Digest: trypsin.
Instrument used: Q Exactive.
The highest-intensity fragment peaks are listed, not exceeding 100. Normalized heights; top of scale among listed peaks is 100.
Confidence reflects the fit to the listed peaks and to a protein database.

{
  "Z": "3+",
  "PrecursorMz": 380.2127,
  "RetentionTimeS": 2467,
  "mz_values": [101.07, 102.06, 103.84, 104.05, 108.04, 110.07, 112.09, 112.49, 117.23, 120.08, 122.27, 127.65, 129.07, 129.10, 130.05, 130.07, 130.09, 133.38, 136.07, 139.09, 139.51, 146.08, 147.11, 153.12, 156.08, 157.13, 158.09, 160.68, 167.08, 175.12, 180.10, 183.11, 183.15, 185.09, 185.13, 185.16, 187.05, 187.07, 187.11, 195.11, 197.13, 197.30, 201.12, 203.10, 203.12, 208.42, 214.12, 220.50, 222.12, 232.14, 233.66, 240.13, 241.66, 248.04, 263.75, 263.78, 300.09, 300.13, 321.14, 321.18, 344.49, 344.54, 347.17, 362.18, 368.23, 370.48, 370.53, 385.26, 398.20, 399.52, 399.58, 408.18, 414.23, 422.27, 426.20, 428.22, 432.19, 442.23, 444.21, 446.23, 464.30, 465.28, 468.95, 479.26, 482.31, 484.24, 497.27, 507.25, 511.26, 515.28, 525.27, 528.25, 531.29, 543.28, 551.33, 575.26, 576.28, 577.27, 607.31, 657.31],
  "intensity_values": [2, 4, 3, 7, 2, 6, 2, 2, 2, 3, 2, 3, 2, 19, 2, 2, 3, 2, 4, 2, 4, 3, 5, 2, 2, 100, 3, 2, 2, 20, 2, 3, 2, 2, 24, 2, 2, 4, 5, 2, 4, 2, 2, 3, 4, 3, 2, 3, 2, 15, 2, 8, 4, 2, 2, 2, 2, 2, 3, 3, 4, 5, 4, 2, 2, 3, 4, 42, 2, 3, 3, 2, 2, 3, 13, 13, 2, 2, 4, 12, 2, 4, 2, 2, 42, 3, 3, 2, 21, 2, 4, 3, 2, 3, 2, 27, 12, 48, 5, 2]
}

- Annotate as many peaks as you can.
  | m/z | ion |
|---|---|
| 175.12 | y1 +R |
| 385.26 | y3 +PL |
| 482.31 | y4 +P |
| 241.66 | y4²⁺ |
| 444.21 | b4 |
| 543.28 | b5 +V |
| 657.31 | b6 +N |
| 158.09 | y1-NH3 |
| 368.23 | y3-NH3 |
| 464.30 | y4-H2O |
| 465.28 | y4-NH3 |
| 240.13 | b2-H2O |
| 426.20 | b4-H2O |
| 525.27 | b5-H2O |
| 102.06 | a1 |
| 515.28 | a5 |
| 414.23 | KGEV internal |
| 112.09 | immonium R-NH3 |

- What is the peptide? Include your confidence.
  EKGEVNPPLR (99%)

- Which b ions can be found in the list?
  b4, b5 and b6.

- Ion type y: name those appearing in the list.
  y1, y3 and y4.

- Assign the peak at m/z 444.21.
  The ion observed at m/z 444.21 is b4. It represents the first 4 residues (EKGE), charge 1+.

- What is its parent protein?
  Glycerol-3-phosphate acyltransferase (plsB, P58130, Escherichia coli), residues 136 to 145.